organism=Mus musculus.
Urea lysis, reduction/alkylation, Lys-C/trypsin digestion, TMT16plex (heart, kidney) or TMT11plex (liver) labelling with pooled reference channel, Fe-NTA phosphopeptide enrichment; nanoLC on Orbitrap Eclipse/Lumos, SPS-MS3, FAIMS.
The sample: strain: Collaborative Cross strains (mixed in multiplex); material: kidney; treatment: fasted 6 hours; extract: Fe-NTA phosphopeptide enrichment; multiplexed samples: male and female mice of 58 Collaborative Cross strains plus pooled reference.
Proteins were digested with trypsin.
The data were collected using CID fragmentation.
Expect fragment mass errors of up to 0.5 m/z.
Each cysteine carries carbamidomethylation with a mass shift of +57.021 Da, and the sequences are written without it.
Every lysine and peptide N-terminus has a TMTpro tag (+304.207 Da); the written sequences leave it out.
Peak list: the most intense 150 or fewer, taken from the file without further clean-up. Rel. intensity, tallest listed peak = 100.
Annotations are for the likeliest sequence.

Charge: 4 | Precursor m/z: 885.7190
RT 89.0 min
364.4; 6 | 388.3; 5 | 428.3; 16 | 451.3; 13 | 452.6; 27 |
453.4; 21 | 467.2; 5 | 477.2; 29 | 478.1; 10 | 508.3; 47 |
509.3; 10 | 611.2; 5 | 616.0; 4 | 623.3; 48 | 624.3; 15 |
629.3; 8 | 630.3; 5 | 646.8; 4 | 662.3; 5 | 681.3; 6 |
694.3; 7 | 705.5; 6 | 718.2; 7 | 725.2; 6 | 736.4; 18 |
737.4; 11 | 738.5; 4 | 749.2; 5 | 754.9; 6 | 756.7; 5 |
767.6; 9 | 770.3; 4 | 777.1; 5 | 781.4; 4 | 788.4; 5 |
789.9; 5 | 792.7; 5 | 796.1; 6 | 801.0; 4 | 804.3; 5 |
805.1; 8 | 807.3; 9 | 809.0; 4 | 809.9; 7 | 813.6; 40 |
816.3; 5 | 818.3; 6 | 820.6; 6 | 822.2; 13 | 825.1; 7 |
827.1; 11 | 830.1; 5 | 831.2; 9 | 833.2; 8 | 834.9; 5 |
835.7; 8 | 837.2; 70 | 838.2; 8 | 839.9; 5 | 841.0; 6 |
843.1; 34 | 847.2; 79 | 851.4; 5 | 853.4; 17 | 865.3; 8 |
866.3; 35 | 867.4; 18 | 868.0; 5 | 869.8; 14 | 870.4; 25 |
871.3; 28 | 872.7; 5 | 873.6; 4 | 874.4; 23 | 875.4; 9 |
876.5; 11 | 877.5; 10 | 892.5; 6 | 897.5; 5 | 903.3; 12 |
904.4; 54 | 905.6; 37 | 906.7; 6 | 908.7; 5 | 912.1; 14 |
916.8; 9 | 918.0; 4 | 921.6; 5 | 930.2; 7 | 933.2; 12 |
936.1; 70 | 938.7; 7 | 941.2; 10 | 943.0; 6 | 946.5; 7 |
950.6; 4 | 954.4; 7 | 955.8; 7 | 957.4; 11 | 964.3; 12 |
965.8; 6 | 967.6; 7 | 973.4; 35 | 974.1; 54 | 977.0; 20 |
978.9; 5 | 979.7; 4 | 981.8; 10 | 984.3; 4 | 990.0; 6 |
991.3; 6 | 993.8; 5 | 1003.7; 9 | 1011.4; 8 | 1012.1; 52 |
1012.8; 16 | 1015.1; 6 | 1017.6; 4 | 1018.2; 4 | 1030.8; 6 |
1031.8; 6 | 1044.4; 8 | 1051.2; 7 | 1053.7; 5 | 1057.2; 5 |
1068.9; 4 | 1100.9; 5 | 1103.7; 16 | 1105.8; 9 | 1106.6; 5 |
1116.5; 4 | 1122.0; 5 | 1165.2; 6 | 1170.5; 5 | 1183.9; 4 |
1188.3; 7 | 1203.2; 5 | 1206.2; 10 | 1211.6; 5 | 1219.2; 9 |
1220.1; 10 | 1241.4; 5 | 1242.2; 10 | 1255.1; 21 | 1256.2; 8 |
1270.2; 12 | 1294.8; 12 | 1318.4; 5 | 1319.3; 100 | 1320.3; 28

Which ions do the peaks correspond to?
- b5-H3PO4 2+, 428.3
- y1, 451.3
- b5 2+ or b6-H3PO4 2+, 477.2
- y2, 508.3
- y2 13C, 509.3
- y3, 623.3
- y3 13C, 624.3
- b3-H3PO4, 629.3
- y4, 736.4
- b10 2+, 767.6
- y6, 904.4
- b22 3+, 973.4
- y8, 1103.7
- b17 2+, 1219.2
- b18 2+, 1255.1

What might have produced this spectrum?
RVS[Phospho]PEPELQLRPYQMEVAQPALDGK [98%]